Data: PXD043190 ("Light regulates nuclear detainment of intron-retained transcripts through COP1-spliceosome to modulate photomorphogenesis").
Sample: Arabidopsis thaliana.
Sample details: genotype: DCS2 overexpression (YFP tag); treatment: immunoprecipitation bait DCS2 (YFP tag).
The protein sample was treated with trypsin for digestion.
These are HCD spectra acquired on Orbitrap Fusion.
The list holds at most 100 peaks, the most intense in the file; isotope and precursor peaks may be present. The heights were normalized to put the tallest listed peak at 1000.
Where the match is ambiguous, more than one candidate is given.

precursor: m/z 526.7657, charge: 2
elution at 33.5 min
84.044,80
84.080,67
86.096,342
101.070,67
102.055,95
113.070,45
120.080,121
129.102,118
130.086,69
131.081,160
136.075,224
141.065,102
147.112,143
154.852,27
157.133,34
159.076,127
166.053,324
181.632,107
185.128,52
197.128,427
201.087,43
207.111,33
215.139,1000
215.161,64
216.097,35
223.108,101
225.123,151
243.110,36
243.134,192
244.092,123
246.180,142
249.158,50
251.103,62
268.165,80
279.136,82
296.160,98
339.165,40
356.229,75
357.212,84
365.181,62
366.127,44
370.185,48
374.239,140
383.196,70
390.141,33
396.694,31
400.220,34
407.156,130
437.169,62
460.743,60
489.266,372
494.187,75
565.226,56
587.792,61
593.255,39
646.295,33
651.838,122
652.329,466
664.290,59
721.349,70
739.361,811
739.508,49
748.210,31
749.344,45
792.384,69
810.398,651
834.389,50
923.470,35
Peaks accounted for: 147.112 = y1, 246.180 = y2, 374.239 = y3, 489.266 = y4, 652.329 = y5, 739.361 = y6, 370.185 = y6^2+, 810.398 = y7, 243.134 = b2, 129.102 = y1-H2O, 130.086 = y1-NH3, 356.229 = y3-H2O, 357.212 = y3-NH3, 721.349 = y6-H2O, 792.384 = y7-H2O, 396.694 = y7-H2O^2+, 225.123 = b2-H2O, 296.160 = b3-H2O, 383.196 = b4-H2O, 102.055 = a1, 215.139 = a2, 131.081 = AS-CO internal, 141.065 = AS-H2O internal, 157.133 = LA-CO internal, 159.076 = AS internal, 185.128 = LA internal, 216.097 = DQ-CO internal, 223.108 = SY-CO internal, 244.092 = DQ internal, 251.103 = SY internal, 366.127 = SYD internal, 407.156 = YDQ internal, 437.169 = ASYD internal, 494.187 = SYDQ internal, 84.044 = imm E-H2O, 84.080 = imm K-NH3, 86.096 = imm L/I, 101.070 = imm Q, 136.075 = imm Y
Candidates:
* ELASYDQVK (confidence 99%)
Modifications: none; Monoisotopic mass: 1051.5186 Da; Mass error: -1.7 ppm; Intensity explained: 75%; Bonds covered: 7 of 8; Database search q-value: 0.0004; Peptide ends: one end was not made by the enzyme; Residues the ladder does not order: E1-L2